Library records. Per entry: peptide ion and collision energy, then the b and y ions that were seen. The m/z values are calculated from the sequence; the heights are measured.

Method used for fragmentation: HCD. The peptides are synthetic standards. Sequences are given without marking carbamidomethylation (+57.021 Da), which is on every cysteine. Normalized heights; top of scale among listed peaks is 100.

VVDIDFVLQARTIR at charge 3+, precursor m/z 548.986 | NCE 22
199.14 18.99 b2,
314.17 7.00 b3,
427.26 1.00 b4,
429.27 1.00 y7++,
478.80 2.00 y8++,
552.34 6.00 y9++,
609.85 17.00 y10++,
666.39 10.00 y11++,
723.91 100.00 y12++,
773.44 10.00 y13++

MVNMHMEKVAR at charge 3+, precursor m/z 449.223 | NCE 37
175.12 35.01 y1,
231.12 7.00 b2,
246.16 11.00 y2,
345.22 15.00 y3,
367.20 2.00 y6++,
435.73 58.01 y7++,
473.32 30.00 y4,
501.25 13.00 y8++,
558.28 11.00 y9++,
602.36 46.00 y5,
607.81 7.00 y10++,
733.40 100.00 y6,
870.46 48.00 y7,
1001.50 6.00 y8

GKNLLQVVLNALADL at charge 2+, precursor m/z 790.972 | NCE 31
132.10 35.01 y1,
186.12 18.01 b2,
247.13 87.99 y2,
318.17 34.01 y3,
413.25 25.00 b4,
426.77 9.00 b8++,
431.25 14.00 y4,
502.29 8.00 y5,
526.33 56.98 b5,
540.33 22.00 b10++,
575.85 100.00 b11++,
616.33 6.00 y6,
632.39 8.00 b12++,
654.39 37.99 b6,
667.91 5.00 b13++,
729.41 8.00 y7,
753.46 56.98 b7,
828.48 4.00 y8,
852.53 56.98 b8,
927.55 3.00 y9,
965.61 38.99 b9,
1079.66 18.99 b10,
1150.69 75.00 b11,
1263.78 18.01 b12,
1334.82 10.00 b13,
1449.84 4.00 b14

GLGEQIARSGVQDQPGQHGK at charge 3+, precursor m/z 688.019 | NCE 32
147.11 1.00 y1,
171.11 22.00 b2,
204.13 9.00 y2,
228.13 17.00 b3,
312.17 13.00 y6++,
341.19 23.00 y3,
357.18 5.00 b4,
469.25 2.00 y4,
485.24 5.00 b5,
497.74 2.00 y9++,
526.27 8.00 y5,
598.32 3.00 b6,
598.82 1.00 b12++,
623.33 77.98 y6,
656.34 2.00 b13++,
669.36 2.00 b7,
697.35 16.00 y13++,
732.87 45.00 y14++,
751.38 10.00 y7,
789.41 49.00 y15++,
825.46 2.00 b8,
853.44 56.01 y16++,
866.41 15.00 y8,
917.96 16.00 y17++,
946.47 100.00 y18++,
969.51 12.00 b10,
994.47 7.00 y9,
1068.58 15.00 b11,
1196.64 2.00 b12,
1237.59 6.00 y12,
1311.67 10.00 b13,
1439.72 3.00 b14

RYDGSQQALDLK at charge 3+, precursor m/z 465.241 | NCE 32
147.11 45.00 y1,
260.20 100.00 y2,
280.18 1.00 y5++,
290.13 5.00 b5++,
320.17 12.00 b2,
354.16 4.00 b6++,
375.22 37.01 y3,
435.20 48.00 b3,
453.71 2.00 b8++,
488.31 37.99 y4,
492.22 81.98 b4,
559.34 64.99 y5,
579.25 71.00 b5,
687.40 24.00 y6,
707.31 39.99 b6,
835.37 8.00 b7,
906.41 2.00 b8,
1134.52 1.00 b10

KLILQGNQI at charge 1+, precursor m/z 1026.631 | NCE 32
242.19 22.00 b2,
260.16 20.00 y2,
355.27 58.01 b3,
374.20 9.00 y3,
431.22 18.99 y4,
468.35 77.98 b4,
559.28 62.01 y5,
596.41 100.00 b5,
653.43 54.00 b6,
672.37 46.00 y6,
767.48 58.98 b7,
785.45 14.00 y7,
895.54 62.01 b8